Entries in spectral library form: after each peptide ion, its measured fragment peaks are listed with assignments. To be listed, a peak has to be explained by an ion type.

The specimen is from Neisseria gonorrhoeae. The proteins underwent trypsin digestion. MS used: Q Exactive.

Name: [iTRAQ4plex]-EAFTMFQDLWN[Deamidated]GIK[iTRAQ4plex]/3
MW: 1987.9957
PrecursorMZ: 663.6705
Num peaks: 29
120.081 509 Imm-F
145.109 116 whole tag
159.092 462 Imm-W
244.093 101 int. QD
246.157 66 a1
274.152 154 b1
276.135 95 int. FQ
291.215 828 y1
345.190 187 b2
391.160 122 int. FQD
404.299 180 y2
461.321 999 y3
464.264 228 a3
492.258 428 b3
558.339 56 y4-H2O
559.327 92 y4-NH3
565.310 48 a4
575.294 639 b4-H2O
593.305 502 b4
696.349 115 a5
706.335 284 b5-H2O
724.346 479 b5
745.404 67 y5-NH3
762.426 404 y5
843.417 76 a6
871.411 248 b6
999.475 84 b7
1114.500 490 b8
1715.848 122 y13
Confidence: secure, 99%

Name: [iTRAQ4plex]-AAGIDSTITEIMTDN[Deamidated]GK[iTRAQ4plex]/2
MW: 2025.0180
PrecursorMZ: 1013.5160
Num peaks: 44
145.109 88 whole tag
188.152 82 a1
216.147 103 b1
259.189 22 a2
287.184 64 b2
291.215 104 y1
344.206 335 b3
348.237 999 y2
429.295 149 a4
445.254 29 y3-H2O
446.237 29 y3-NH3
457.290 201 b4
463.264 370 y3
572.317 467 b5
578.292 84 y4
641.341 54 b6-H2O
659.349 111 b6
661.334 19 y5-H2O
679.338 129 y5
732.401 20 a7
742.385 234 b7-H2O
760.395 134 b7
792.367 36 y6-H2O
810.379 169 y6
845.481 22 a8
855.469 118 b8-H2O
873.481 100 b8
923.462 101 y7
956.518 78 b9-H2O
974.528 51 b9
1052.502 33 y8
1085.560 85 b10-H2O
1103.570 137 b10
1135.548 28 y9-H2O
1153.552 151 y9
1216.657 100 b11
1266.642 62 y10
1367.690 21 y11
1436.711 21 y12-H2O
1454.711 66 y12
1563.773 42 b14
1569.742 83 y13
1739.841 24 y15
1810.886 31 y16
Confidence: secure, 99%

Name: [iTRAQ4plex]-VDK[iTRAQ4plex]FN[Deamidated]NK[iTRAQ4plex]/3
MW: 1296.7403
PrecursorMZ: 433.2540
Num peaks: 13
120.081 120 Imm-F
145.109 482 whole tag
216.183 68 a1
291.215 999 y1
316.205 56 b3²⁺
359.204 74 b2
388.230 167 y2-NH3
389.739 59 b4²⁺
405.259 497 y2
520.285 87 y3
893.495 373 b5
939.550 213 y5
1297.750 362 parent
Confidence: secure, 98%